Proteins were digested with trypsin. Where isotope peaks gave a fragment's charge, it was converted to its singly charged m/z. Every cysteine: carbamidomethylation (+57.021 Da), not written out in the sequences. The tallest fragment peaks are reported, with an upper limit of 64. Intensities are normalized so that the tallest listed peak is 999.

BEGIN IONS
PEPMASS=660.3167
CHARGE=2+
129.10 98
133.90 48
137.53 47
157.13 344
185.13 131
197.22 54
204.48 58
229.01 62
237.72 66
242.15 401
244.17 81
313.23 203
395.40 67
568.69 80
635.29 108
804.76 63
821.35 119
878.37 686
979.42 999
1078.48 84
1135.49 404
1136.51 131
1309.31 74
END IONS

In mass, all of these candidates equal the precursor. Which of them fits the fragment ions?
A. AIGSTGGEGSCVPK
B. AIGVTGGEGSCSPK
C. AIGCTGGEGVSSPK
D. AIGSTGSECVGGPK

It's B: AIGVTGGEGSCSPK. Matched ions (b and y): 5 for A, 8 for B, 5 for C and 5 for D.

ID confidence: 0.99
Fragment assignments:
129.10: y1-H2O+
157.13: a2+
185.13: b2+
242.15: b3+
244.17: y2+
635.29: y6+
821.35: y8+
878.37: y9+
979.42: y10+
1078.48: y11+